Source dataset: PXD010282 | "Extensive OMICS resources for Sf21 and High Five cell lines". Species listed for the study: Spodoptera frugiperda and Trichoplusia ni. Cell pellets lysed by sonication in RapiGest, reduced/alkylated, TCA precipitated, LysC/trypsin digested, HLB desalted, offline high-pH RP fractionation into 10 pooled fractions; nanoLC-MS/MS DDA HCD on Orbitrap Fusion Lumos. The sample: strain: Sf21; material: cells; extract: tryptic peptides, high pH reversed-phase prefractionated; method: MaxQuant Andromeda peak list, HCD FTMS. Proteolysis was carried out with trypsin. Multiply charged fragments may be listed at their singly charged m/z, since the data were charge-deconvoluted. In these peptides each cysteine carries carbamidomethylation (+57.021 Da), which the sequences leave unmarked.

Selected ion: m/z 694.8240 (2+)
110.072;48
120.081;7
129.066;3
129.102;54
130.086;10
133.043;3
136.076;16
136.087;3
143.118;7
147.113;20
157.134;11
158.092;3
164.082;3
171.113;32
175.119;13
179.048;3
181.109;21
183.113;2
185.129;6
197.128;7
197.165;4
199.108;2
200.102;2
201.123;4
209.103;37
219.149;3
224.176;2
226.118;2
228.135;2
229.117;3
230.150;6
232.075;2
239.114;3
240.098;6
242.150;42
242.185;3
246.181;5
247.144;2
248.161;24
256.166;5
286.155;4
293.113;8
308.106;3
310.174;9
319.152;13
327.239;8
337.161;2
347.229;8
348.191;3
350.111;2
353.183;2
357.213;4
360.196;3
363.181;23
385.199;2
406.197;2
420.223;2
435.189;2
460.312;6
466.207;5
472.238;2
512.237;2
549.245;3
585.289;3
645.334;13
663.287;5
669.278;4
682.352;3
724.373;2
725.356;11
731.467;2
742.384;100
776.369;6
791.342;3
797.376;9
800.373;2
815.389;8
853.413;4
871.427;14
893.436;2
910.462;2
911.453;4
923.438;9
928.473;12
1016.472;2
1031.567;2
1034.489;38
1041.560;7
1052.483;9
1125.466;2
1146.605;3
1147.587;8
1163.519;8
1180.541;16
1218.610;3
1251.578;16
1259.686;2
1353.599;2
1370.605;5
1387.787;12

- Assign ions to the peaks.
  y1 175.119
y3 363.181
y5 549.245
y6 663.287
y7 776.369
y8 923.438
y9 1052.483
y10 1180.541
y11 1251.578
b2 209.103
b3 337.161
b4 466.207
y1-NH3 158.092
y10-NH3 1163.519
b3-H2O 319.152
a2 181.109
Imm-H 110.072
Imm-F 120.081

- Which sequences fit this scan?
  HAQEFLNADMGR
Est. probability: 0.99